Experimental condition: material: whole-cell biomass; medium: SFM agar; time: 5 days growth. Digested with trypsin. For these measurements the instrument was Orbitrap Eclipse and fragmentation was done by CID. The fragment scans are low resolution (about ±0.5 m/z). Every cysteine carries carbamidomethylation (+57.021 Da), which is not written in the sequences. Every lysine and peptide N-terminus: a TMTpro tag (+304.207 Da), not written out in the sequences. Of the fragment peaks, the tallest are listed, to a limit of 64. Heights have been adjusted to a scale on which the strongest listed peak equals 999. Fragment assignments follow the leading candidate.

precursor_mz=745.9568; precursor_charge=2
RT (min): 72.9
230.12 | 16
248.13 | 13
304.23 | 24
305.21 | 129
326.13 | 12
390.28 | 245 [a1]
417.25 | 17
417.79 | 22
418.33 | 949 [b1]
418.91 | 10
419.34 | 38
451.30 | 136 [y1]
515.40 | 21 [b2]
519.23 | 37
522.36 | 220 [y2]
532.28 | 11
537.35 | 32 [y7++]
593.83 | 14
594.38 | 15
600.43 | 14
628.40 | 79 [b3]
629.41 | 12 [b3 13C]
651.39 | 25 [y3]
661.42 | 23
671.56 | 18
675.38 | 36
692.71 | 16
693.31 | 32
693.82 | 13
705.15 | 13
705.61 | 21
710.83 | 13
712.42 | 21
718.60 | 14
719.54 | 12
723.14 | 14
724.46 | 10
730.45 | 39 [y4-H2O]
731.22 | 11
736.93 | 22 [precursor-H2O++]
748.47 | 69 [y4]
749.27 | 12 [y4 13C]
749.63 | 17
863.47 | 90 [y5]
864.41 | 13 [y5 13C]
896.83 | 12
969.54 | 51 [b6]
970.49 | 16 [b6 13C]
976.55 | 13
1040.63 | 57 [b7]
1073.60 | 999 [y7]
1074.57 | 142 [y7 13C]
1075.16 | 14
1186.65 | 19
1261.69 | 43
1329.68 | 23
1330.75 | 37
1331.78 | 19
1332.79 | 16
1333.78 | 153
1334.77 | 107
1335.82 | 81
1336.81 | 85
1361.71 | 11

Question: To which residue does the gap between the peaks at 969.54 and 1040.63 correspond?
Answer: The gap is 71.09, which matches alanine (A), residue mass 71.04.

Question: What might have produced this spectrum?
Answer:
  LPLDPEAK (99%)